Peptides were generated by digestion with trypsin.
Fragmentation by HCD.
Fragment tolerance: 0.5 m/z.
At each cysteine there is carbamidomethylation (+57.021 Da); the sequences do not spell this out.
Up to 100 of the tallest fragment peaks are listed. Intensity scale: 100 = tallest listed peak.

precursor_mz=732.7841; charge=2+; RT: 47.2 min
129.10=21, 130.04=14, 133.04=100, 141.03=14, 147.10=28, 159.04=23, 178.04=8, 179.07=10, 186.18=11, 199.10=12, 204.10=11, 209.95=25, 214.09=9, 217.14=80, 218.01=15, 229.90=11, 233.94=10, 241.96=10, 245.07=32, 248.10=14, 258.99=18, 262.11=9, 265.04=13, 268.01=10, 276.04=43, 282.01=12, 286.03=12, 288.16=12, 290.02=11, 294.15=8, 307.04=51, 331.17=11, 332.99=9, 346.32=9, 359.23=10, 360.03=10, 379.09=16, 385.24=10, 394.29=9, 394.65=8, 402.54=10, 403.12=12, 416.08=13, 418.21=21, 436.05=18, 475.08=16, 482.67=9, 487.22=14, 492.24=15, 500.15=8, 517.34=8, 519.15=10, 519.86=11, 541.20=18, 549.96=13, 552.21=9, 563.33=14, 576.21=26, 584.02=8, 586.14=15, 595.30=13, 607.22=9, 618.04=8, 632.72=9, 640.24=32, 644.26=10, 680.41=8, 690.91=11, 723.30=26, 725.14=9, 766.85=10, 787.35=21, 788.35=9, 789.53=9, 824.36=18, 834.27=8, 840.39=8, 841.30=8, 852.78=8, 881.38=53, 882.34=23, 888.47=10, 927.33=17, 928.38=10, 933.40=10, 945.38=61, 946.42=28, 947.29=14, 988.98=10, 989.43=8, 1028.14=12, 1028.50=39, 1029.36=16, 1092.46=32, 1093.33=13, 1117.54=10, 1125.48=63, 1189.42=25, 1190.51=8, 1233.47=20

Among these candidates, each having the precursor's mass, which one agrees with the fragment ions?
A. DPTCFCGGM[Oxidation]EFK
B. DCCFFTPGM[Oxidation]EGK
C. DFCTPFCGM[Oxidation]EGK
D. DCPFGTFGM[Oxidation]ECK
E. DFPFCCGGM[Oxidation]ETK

DCPFGTFGM[Oxidation]ECK, labeled D. Match counts for b and y ions: 3 for A, 10 for B, 4 for C, 15 for D and 3 for E.

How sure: near certain, 99%
Peak labels: 129.10 y(1)-H2O, 147.10 y(1), 248.10 a(2), 276.04 b(2), 307.04 y(2), 394.29 y(6)^2, 418.21 y(3)-H2O, 492.24 a(4), 595.30 y(10)^2, 640.24 y(5), 787.35 y(6), 788.35 y(6) isotope, 888.47 y(7), 927.33 y(8)-H2O, 945.38 y(8), 946.42 y(8) isotope, 1092.46 y(9), 1093.33 y(9) isotope, 1189.42 y(10), 1190.51 y(10) isotope